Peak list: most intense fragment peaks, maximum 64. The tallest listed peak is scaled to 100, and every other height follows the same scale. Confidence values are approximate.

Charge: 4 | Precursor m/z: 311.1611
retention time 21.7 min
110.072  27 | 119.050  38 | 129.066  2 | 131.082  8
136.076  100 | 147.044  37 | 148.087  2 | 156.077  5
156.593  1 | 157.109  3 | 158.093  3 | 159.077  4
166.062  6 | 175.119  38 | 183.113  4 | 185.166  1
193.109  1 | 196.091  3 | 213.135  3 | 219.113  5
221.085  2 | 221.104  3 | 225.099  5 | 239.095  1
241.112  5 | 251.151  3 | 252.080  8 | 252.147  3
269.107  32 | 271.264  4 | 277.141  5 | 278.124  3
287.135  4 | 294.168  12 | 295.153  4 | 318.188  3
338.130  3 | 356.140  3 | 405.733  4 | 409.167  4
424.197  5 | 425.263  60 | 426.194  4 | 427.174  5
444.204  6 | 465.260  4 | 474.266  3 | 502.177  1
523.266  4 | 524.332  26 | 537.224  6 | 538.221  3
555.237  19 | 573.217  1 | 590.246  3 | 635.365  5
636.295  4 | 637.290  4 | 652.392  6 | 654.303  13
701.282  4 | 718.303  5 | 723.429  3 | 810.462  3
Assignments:
  175.12 y1 +R
  156.59 y2 2+ +H
  425.26 y3 +I
  213.14 y3 2+
  524.33 y4 +V
  652.39 y5 +Q
  723.43 y6 +A
  810.46 y7 +S
  405.73 y7 2+
  474.27 y8 2+ +H
  590.25 b5
  718.30 b6 +Q
  157.11 y1-H2O
  158.09 y1-NH3
  294.17 y2-H2O
  295.15 y2-NH3
  635.37 y5-NH3
  318.19 y5-NH3 2+
  465.26 y8-H2O 2+
  131.08 internal SA-CO
  159.08 internal SA
  225.10 internal HS
  241.11 internal MH-CO
  251.15 internal IH
  269.11 internal MH
  287.14 internal SAQ
  338.13 internal MHS-H2O
  356.14 internal MHS
  424.20 internal HSAQ
  427.17 internal MHSA
  110.07 imm. H
  136.08 imm. Y
ID: YMHSAQVIHR
Match probability: 99%
Other contenders: none
Formula: C54H84N18O14S | Calculated mass: 1240.6135 Da | Mass error: +1.4 ppm | Backbone bonds with an ion: 8 of 9 | Species: Homo sapiens | Neutral mass: 1240.615 Da | Order not fixed by the main ion series: Y1-M2

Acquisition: The sample analysed here came from Homo sapiens. Protease: trypsin. The method of fragmentation was HCD.